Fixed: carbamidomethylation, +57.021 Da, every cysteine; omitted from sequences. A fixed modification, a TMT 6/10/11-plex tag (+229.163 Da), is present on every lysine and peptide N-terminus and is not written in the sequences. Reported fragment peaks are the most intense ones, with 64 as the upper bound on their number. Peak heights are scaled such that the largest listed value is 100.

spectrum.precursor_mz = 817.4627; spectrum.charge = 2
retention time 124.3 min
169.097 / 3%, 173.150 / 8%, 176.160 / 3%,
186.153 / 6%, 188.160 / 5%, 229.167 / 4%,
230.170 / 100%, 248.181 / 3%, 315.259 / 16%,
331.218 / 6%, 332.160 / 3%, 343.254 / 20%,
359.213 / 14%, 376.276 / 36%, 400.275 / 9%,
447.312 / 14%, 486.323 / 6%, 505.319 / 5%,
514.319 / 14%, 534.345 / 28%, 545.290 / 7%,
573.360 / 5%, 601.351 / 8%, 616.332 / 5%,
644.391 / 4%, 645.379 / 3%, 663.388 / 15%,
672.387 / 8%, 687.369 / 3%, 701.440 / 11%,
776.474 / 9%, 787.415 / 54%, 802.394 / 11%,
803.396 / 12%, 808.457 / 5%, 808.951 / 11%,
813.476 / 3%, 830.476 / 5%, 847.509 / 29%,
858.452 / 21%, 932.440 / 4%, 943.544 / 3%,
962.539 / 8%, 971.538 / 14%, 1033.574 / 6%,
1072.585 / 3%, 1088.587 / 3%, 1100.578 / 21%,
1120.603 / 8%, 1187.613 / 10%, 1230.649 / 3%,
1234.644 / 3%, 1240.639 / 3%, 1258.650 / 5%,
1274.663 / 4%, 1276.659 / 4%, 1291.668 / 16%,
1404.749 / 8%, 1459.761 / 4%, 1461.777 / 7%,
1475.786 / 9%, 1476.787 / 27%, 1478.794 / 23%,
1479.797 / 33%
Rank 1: LGNSADALESAK [0.99]
Molecular formula: C64[13C]8H122N16[15N]2O24; Monoisotopic mass: 1632.9088 Da; Mass error: +1.2 ppm; Backbone bonds with an ion: 11 of 11; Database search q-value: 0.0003; Organism: Homo sapiens; Observed mass: 1632.911 Da; Order taken from the database: none
Peak identities:
m/z 230.170: intact tag
m/z 315.259: a1
m/z 343.254: b1
m/z 376.276: y1
m/z 400.275: b2
m/z 447.312: y2
m/z 486.323: a3
m/z 514.319: b3
m/z 534.345: y3
m/z 573.360: a4
m/z 601.351: b4
m/z 644.391: a5
m/z 645.379: y4-H2O
m/z 663.388: y4
m/z 672.387: b5
m/z 776.474: y5
m/z 787.415: b6
m/z 808.457: parent-H2O++
m/z 808.951: parent-NH3++
m/z 830.476: y6-NH3
m/z 847.509: y6
m/z 858.452: b7
m/z 943.544: a8
m/z 962.539: y7
m/z 971.538: b8
m/z 1033.574: y8
m/z 1072.585: a9
m/z 1100.578: b9
m/z 1120.603: y9
m/z 1187.613: b10
m/z 1230.649: a11
m/z 1234.644: y10
m/z 1240.639: b11-H2O
m/z 1258.650: b11
m/z 1291.668: y11

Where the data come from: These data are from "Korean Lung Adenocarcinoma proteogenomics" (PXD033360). The sample material stems from Homo sapiens. Sample conditions: material: lung tissue; clinical group: never-smoker lung adenocarcinoma without EGFR or ALK alteration; extract: tryptic peptides, high-pH reversed-phase fraction, global proteome; fraction: 10. Digestion was done with trypsin. Fragmentation by HCD; spectra measured on Q Exactive.